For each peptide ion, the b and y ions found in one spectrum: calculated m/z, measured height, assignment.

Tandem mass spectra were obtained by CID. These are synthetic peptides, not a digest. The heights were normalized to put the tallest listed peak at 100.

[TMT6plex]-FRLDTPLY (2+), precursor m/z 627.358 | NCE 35
<pre>
pic 295.165 intensité 6 y(2)+
pic 377.239 intensité 3 b(1)+
pic 381.229 intensité 100 b(4)++
pic 392.218 intensité 9 y(3)+
pic 431.753 intensité 22 b(5)++
pic 480.279 intensité 10 b(6)++
pic 493.266 intensité 24 y(4)+
pic 533.340 intensité 3 b(2)+
pic 536.821 intensité 65 b(7)++
pic 646.424 intensité 1 b(3)+
pic 761.451 intensité 51 b(4)+
pic 862.498 intensité 11 b(5)+
pic 877.478 intensité 2 y(7)+
pic 1072.635 intensité 7 b(7)+
</pre>

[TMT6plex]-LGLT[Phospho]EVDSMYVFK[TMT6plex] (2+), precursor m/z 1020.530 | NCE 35
<pre>
pic 343.254 intensité 3 b(1)+
pic 376.276 intensité 6 y(1)+
pic 400.276 intensité 3 b(2)+
pic 513.360 intensité 4 b(3)+
pic 523.344 intensité 10 y(2)+
pic 622.413 intensité 5 y(3)+
pic 694.374 intensité 2 b(4)+
pic 785.476 intensité 7 y(4)+
pic 820.896 intensité 1 y(11)++
pic 823.416 intensité 2 b(5)+
pic 849.407 intensité 1 y(12)++
pic 916.516 intensité 6 y(5)+
pic 922.485 intensité 100 b(6)+
pic 1003.548 intensité 26 y(6)+
pic 1037.512 intensité 7 b(7)+
pic 1118.575 intensité 10 y(7)+
pic 1217.644 intensité 8 y(8)+
pic 1346.686 intensité 17 y(9)+
pic 1418.648 intensité 3 b(10)+
pic 1517.716 intensité 3 b(11)+
pic 1664.784 intensité 2 b(12)+
pic 1697.806 intensité 1 y(12)+
</pre>

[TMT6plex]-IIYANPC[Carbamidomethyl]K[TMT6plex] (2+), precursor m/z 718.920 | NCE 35
<pre>
pic 343.254 intensité 45 b(1)+
pic 376.276 intensité 16 y(1)+
pic 456.338 intensité 42 b(2)+
pic 536.306 intensité 6 y(2)+
pic 619.402 intensité 39 b(3)+
pic 633.359 intensité 100 y(3)+
pic 690.439 intensité 48 b(4)+
pic 747.402 intensité 41 y(4)+
pic 804.482 intensité 70 b(5)+
pic 818.439 intensité 43 y(5)+
pic 901.534 intensité 2 b(6)+
pic 981.503 intensité 64 y(6)+
pic 1061.565 intensité 5 b(7)+
pic 1094.587 intensité 65 y(7)+
</pre>

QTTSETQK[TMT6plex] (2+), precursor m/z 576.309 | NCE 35
<pre>
pic 230.114 intensité 10 b(2)+
pic 331.161 intensité 4 b(3)+
pic 376.276 intensité 85 y(1)+
pic 411.232 intensité 10 y(5)++
pic 461.756 intensité 19 y(6)++
pic 504.334 intensité 65 y(2)+
pic 512.280 intensité 31 y(7)++
pic 547.236 intensité 17 b(5)+
pic 605.382 intensité 100 y(3)+
pic 648.284 intensité 4 b(6)+
pic 734.425 intensité 17 y(4)+
pic 776.342 intensité 8 b(7)+
pic 821.457 intensité 15 y(5)+
pic 922.504 intensité 23 y(6)+
</pre>

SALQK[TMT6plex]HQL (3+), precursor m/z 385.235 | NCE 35
<pre>
pic 132.102 intensité 2 y(1)+
pic 159.076 intensité 9 b(2)+
pic 272.160 intensité 5 b(3)+
pic 377.742 intensité 10 y(4)++
pic 397.219 intensité 2 y(3)+
pic 441.772 intensité 19 y(5)++
pic 498.314 intensité 100 y(6)++
pic 511.801 intensité 9 b(7)++
pic 533.832 intensité 5 y(7)++
</pre>

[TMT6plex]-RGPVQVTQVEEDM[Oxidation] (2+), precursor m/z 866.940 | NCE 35
<pre>
pic 548.327 intensité 8 b(8)++
pic 597.861 intensité 6 b(9)++
pic 639.414 intensité 4 b(4)+
pic 662.383 intensité 18 b(10)++
pic 726.904 intensité 18 b(11)++
pic 767.473 intensité 4 b(5)+
pic 784.418 intensité 100 b(12)++
pic 967.589 intensité 2 b(7)+
pic 1095.647 intensité 4 b(8)+
pic 1194.716 intensité 4 b(9)+
pic 1323.758 intensité 2 b(10)+
</pre>

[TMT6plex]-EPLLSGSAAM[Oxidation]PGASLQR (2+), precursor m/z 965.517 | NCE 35
<pre>
pic 359.213 intensité 60 b(1)+
pic 569.350 intensité 20 b(3)+
pic 682.434 intensité 40 b(4)+
pic 728.405 intensité 100 y(7)+
pic 769.466 intensité 20 b(5)+
pic 1055.593 intensité 20 b(9)+
pic 1202.629 intensité 40 b(10)+
pic 1248.600 intensité 40 y(13)+
pic 1571.821 intensité 60 y(16)+
</pre>

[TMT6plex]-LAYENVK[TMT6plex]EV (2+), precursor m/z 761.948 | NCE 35
<pre>
pic 343.254 intensité 30 b(1)+
pic 414.291 intensité 20 b(2)+
pic 577.355 intensité 20 b(3)+
pic 604.387 intensité 20 y(3)+
pic 638.887 intensité 40 b(7)++
pic 703.455 intensité 100 y(4)+
pic 706.397 intensité 30 b(4)+
pic 817.498 intensité 20 y(5)+
pic 820.440 intensité 20 b(5)+
pic 919.509 intensité 10 b(6)+
pic 946.541 intensité 20 y(6)+
pic 1109.604 intensité 30 y(7)+
pic 1180.641 intensité 50 y(8)+
</pre>